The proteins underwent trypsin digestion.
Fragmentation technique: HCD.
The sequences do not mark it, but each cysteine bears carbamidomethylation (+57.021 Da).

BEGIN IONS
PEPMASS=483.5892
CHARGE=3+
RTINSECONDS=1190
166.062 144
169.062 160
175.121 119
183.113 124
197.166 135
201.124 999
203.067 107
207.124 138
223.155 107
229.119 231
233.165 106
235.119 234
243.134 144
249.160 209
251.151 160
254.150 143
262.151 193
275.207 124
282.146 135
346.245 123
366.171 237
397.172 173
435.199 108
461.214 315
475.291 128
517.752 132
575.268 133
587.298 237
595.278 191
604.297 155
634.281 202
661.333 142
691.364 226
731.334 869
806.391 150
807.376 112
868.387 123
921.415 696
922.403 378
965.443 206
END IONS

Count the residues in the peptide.
The peptide has 12 residues.

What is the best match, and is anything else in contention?
KIELPHPNEESR
Match confidence: very strong, 99%

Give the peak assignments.
* 175.121 = y1
* 262.151 = y2
* 366.171 = y6²⁺
* 595.278 = y10-H2O²⁺
* 604.297 = y10²⁺
* 634.281 = y5
* 731.334 = y6
* 868.387 = y7
* 965.443 = y8
Probable second peptide in the scan: EGLDIDDSEEAKK, 3+, precursor 483.56. Ions: y2 275.207, y3 346.245, y4 475.291, y6 691.364, y7 806.391, y8 921.415